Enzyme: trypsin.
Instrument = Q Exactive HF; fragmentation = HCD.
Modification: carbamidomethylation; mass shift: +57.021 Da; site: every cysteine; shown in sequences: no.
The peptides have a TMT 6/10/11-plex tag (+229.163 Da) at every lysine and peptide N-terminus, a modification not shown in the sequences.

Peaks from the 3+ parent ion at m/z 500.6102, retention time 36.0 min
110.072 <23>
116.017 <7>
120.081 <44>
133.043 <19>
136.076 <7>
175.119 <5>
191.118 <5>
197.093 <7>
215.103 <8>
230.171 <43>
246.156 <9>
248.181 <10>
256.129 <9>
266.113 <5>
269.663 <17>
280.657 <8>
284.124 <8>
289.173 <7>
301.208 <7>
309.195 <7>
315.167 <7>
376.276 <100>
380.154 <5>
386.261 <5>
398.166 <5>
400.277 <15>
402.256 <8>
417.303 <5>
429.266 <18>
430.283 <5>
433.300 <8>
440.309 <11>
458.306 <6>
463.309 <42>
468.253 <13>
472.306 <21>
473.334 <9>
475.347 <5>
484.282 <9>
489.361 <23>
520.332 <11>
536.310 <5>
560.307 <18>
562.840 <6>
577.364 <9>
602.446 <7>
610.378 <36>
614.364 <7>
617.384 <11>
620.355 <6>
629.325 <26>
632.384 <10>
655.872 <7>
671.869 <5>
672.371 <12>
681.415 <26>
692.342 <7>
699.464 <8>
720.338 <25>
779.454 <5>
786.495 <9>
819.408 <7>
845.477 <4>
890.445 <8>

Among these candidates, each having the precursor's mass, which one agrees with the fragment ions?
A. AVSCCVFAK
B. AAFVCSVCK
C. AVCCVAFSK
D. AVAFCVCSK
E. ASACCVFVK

Best fit: C
Match counts for b and y ions: 3 for A, 3 for B, 10 for C, 4 for D and 3 for E.

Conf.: near certain
Ion assignments:
ion	m/z
y1	376.276
imm(F)	120.081
intact tag	230.171
y2	463.309
y3	610.378
y4	681.415
b4	720.338
imm(C(cam))	133.043
b3	560.307
b2	400.277
b6	890.445
a4	692.342
b5	819.408
b1	301.208